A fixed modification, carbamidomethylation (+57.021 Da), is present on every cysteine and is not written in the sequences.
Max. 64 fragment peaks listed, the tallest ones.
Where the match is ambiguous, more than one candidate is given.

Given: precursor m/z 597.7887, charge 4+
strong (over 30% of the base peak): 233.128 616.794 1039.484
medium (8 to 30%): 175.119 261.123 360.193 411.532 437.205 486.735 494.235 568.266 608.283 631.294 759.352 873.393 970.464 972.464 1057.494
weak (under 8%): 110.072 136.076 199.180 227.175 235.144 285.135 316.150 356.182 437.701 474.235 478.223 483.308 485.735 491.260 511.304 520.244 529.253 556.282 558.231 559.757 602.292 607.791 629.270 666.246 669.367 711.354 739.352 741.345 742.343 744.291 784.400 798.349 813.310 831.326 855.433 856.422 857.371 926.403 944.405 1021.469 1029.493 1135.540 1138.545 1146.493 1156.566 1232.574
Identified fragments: 110.072 is Imm-H, 136.076 is Imm-Y, 175.119 is y1, 199.180 is a2, 227.175 is b2, 233.128 is int. PY-CO, 261.123 is int. PY, 285.135 is int. FH, 316.150 is y5 2+, 360.193 is int. VPY, 411.532 is y10 3+, 437.205 is y7 2+, 474.235 is int. PYVN, 478.223 is y8-NH3 2+, 483.308 is a4, 485.735 is b9 2+, 486.735 is y8 2+, 494.235 is y4, 511.304 is b4, 520.244 is b10-H2O 2+, 529.253 is b10 2+, 559.757 is y9-NH3 2+, 568.266 is y9 2+, 602.292 is int. PYVNQ, 608.283 is y10-NH3 2+, 616.794 is y10 2+, 631.294 is y5, 669.367 is b6, 739.352 is int. PYVNQH, 759.352 is y6, 784.400 is b7, 855.433 is b8, 873.393 is y7, 970.464 is b9, 972.464 is y8, 1029.493 is a10, 1039.484 is b10-H2O, 1057.494 is b10, 1138.545 is b11-H2O, 1156.566 is b11, 1232.574 is y10
Proposed sequence: LLFHGTDADSVPYVNQHGFN[Deamidated]R (99%)
Matched intensity: 89%; Cleavages seen: 15 of 20; Source protein: Protein mono-ADP-ribosyltransferase PARP15 (PARP15, Q460N3); Position in protein: 556-576; Observed mass: 2387.126 Da

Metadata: Taxonomy: Homo sapiens. Protein digestion was performed with trypsin. Peptide fragmentation: HCD.